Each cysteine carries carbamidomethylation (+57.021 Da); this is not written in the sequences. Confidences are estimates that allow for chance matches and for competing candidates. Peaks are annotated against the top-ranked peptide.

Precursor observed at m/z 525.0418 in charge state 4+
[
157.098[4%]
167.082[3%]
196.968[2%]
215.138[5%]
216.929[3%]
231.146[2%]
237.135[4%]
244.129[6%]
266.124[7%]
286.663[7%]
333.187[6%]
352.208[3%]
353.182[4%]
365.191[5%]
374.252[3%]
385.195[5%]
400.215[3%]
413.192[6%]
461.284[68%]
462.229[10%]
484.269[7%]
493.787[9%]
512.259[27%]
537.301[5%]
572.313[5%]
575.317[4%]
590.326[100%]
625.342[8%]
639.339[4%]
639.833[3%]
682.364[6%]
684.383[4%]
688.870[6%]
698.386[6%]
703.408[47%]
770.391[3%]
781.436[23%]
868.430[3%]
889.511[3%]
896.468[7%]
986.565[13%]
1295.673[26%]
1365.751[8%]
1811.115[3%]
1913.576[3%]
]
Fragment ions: 374.252 y3 +ARK, 461.284 y4 +S, 231.146 y4^2, 590.326 y5 +E, 703.408 y6 +L, 352.208 y6^2, 889.511 y8 +SV, 986.565 y9 +P, 493.787 y9^2, 537.301 y10^2 +S, 413.192 b4, 512.259 b5 +V, 625.342 b6 +I, 682.364 b7 +G, 781.436 b8 +V, 896.468 b9 +D, 1295.673 b13, 572.313 y5-18, 286.663 y5-18^2, 639.339 b13-18^2, 639.833 b13-17^2, 688.870 b14-18^2, 385.195 a4, 484.269 a5, 157.098 internal-GV, 237.135 internal-HV, 244.129 internal-DK, 266.124 internal-GAH, 365.191 internal-GAHV
Rank 1: FGAHVIGVDKSPSVLESARK
Probability correct: 0.99
Elemental formula: C93H153N27O28 | Theoretical neutral mass: 2096.1378 Da | Mass error: +0.1 ppm | Protein match: UDP-N-acetyl-D-mannosamine dehydrogenase (NVIE_027330, A0A060HPE7) | Species: Nitrososphaera viennensis | Observed mass: 2096.138 Da | Order not shown by the fragments: F1-H4, A18-K20

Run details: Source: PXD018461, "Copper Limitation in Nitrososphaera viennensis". The sample was taken from Nitrososphaera viennensis EN76. Sample details: strain: EN76; material: cells; treatment: copper limitation (TETA chelator); time: 13 days; extract: TRIzol protein extract. Digestion: trypsin. The mass spectrometer used for acquisition was Q Exactive Plus. Note that fragments of known charge are reported as if singly charged.